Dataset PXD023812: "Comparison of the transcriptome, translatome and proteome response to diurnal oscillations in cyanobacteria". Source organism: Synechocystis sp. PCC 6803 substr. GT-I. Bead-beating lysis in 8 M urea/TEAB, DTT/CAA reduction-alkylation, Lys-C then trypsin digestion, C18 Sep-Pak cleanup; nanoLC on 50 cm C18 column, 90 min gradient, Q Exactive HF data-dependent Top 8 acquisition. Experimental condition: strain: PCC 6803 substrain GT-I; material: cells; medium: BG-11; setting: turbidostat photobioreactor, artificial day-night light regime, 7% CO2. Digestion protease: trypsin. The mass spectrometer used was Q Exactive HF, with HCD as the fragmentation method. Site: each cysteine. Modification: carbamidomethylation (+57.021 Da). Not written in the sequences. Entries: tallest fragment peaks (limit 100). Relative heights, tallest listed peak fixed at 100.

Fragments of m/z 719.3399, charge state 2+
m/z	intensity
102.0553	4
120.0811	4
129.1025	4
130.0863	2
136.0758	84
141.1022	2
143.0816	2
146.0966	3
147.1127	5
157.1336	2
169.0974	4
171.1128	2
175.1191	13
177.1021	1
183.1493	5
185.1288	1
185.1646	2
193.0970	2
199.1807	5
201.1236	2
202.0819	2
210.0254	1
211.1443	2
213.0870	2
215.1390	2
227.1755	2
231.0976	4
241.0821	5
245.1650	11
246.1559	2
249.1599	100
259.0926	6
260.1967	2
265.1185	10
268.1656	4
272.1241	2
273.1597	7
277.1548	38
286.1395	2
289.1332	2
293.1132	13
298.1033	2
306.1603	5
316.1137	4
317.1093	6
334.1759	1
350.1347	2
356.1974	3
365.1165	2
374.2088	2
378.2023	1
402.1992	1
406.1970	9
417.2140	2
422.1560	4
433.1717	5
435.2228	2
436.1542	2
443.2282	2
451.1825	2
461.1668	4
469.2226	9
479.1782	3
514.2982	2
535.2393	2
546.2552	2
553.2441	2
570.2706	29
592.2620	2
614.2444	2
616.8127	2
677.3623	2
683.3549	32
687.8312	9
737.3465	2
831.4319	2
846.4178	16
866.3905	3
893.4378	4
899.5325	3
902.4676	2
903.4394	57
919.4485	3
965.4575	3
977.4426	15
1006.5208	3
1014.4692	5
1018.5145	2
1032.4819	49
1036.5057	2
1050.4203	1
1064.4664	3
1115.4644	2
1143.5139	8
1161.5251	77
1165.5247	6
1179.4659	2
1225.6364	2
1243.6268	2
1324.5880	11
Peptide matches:
* LYEEGYITYMR | 99%
Modified residues: none
Elemental formula: C66H96N14O20S
Calculated monoisotopic mass: 1436.6646 Da
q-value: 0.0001
Source protein: DNA topoisomerase 1 (topA, P73810)
Organism: Synechocystis sp.
Neutral mass: 1436.665 Da
Annotated peaks: {"102.0553": "E immonium", "136.0758": "Y immonium", "175.1191": "y1", "215.1390": "IT internal", "231.0976": "EE-CO internal", "241.0821": "EE-H2O internal", "249.1599": "a2", "259.0926": "EE internal", "265.1185": "TY internal", "277.1548": "b2", "289.1332": "y2-NH3", "293.1132": "YE internal", "298.1033": "EEG-H2O internal", "306.1603": "y2", "316.1137": "EEG internal", "334.1759": "GYI internal", "350.1347": "EGY internal", "378.2023": "a3", "406.1970": "b3", "422.1560": "YEE internal", "435.2228": "GYIT internal", "469.2226": "y3", "479.1782": "YEEG internal", "535.2393": "b4", "553.2441": "y4-NH3", "570.2706": "y4", "592.2620": "b5", "683.3549": "y5", "846.4178": "y6", "903.4394": "y7", "1014.4692": "y8-H2O", "1032.4819": "y8", "1143.5139": "y9-H2O", "1161.5251": "y9", "1324.5880": "y10"}